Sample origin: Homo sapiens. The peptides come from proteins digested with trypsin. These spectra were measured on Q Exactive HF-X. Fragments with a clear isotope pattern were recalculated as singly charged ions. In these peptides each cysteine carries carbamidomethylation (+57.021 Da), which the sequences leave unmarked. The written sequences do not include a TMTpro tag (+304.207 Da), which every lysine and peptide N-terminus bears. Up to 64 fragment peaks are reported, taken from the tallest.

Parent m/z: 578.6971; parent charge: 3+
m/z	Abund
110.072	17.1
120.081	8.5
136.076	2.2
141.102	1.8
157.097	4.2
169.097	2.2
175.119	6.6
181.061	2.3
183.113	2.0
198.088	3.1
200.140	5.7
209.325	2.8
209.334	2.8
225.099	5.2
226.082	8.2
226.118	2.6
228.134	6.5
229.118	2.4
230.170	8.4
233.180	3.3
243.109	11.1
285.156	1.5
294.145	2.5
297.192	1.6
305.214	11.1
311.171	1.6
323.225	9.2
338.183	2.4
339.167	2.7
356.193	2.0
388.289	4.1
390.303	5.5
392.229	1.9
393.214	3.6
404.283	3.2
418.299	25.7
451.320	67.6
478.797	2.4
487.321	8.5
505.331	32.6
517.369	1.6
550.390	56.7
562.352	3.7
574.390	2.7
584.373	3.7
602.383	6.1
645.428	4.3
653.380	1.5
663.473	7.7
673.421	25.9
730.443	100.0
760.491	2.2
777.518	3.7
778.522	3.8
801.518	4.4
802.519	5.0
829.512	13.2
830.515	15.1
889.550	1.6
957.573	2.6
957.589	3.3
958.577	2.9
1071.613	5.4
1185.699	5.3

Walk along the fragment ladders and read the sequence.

For precursor m/z 578.6971 and charge 3+: neutral mass 1733.069 Da.

y series read C-terminus first; origin at water plus a proton (19.018):
y1 451.320: +432.302 = K(+304.21)
y2 550.390: +99.070 = V
y3 663.473: +113.083 = L/I
y4 777.518: +114.045 = N
Last y ion to MH+: 956.56 = a gap, left open

The b series is read from the N-terminus and starts from a proton (1.007):
b1 418.299: +417.292 = L/I with the terminal +304.21
b2 505.331: +87.032 = S
b3 602.383: +97.052 = P
b4 673.421: +71.038 = A
b5 730.443: +57.022 = G
b6 829.512: +99.069 = V
b7 957.573: +128.061 = Q
b8 1071.613: +114.040 = N
(MH+ - H2O) less the final b ion: 644.45 = a gap, left open

LSPAGVQNLVK matches; calculated mass 1733.070 Da. The masses do not tell L from I, so that choice is not read from the ladders.

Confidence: very high, 99%
Peak labels:
451.32	y1
550.39	y2
663.47	y3
777.52	y4
418.30	b1
505.33	b2
602.38	b3
673.42	b4
730.44	b5
829.51	b6
957.57	b7
1071.61	b8
760.49	y4-NH3
487.32	b2-H2O
584.37	b3-H2O
390.30	a1
574.39	a3
645.43	a4
801.52	a6
141.10	int PA-CO
157.10	int GV
169.10	int PA
200.14	int VQ-CO
226.12	int PAG
228.13	int VQ
243.11	int QN
285.16	int GVQ
356.19	int QNL
305.21	intact tag
958.58	b7 iso1